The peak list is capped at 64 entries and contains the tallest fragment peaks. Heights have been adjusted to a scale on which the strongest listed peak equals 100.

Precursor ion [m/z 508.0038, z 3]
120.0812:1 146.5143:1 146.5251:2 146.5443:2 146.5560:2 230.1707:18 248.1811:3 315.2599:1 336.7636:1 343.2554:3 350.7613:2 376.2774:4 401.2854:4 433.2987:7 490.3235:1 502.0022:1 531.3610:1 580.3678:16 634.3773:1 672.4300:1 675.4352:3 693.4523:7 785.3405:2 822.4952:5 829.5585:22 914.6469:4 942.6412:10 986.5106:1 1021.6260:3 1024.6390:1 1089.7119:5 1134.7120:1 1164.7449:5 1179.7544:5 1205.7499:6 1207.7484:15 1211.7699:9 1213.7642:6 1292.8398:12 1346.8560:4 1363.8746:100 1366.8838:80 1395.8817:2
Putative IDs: {"(+229.16)-LK(+229.16)ELFGK(+229.16)": "50%", "(+229.16)-IK(+229.16)ELFGK(+229.16)": "50%"}
Observed mass: 1520.990 Da
Fragment matches (top candidate): 120.0812 -> imm(F); 230.1707 -> cleaved tag; 315.2599 -> a1+; 343.2554 -> b1+; 350.7613 -> b2++; 376.2774 -> y1+; 433.2987 -> y2+; 502.0022 -> precursor-H2O+++; 580.3678 -> y3+; 693.4523 -> y4+; 822.4952 -> y5+; 829.5585 -> b3+; 914.6469 -> a4+; 942.6412 -> b4+; 1089.7119 -> b5+; 1179.7544 -> y6+

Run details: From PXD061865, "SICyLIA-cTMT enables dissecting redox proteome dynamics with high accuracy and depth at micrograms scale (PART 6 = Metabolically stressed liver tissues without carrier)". Organism(s): Mus musculus. Liver lysed in SDS buffer with light IAA; reversible oxidations reduced with DTT and alkylated with heavy IAA; TCA precipitation, Lys-C/trypsin digestion, TMT labelling, high-pH reverse-phase fractionation, nano-LC-MS/MS on Orbitrap Fusion Lumos; MaxQuant. Sample conditions: strain: C57BL/6J background; material: liver; tmt channels: wild type and ob/ob mouse livers. The peptides result from digestion with trypsin. The experiment used Orbitrap Fusion Lumos as its mass spectrometer. The peak lists were processed by MaxQuant, which moves fragments of known charge to their 1+ m/z.